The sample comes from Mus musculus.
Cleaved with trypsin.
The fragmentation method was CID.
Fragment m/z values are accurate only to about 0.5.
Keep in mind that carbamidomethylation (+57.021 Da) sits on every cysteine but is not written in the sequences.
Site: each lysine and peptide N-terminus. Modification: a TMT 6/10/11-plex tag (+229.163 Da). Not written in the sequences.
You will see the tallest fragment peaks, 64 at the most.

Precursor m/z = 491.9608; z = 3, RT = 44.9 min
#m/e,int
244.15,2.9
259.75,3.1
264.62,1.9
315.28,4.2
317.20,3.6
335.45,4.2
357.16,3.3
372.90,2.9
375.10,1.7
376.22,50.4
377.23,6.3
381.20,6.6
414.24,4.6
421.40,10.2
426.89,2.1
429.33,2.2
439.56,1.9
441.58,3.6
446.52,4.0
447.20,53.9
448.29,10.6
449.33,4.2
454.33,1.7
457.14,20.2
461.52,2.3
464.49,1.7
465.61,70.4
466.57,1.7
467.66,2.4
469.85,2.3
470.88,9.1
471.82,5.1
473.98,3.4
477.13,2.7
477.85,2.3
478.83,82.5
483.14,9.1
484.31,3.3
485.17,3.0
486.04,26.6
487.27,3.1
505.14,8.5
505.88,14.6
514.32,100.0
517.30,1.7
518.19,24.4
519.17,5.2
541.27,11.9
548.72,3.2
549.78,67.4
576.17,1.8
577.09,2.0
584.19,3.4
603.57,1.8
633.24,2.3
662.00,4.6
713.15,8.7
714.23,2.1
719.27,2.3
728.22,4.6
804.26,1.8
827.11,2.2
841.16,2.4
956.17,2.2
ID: LQIENEAAK (very strong)
PTMs: only the fixed ones
Monoisotopic mass: 1472.8604 Da
Error: +0.1 ppm
Explained intensity: 66%
Bonds covered: 6 of 8
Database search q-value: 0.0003
Assignments:
b_4++	357.16
y_1+	376.22
y_1+ isotope	377.23
y_5++	381.20
b_5++	414.24
y_2+	447.20
y_2+ isotope	448.29
b_6++	478.83
p-H2O+++	486.04
b_7-H2O++	505.14
b_7++	514.32
y_3+	518.19
y_3+ isotope	519.17
b_8-H2O++ or b_8-NH3++	541.27
b_8++	549.78
b_3+	584.19
b_4+	713.15
b_4+ isotope	714.23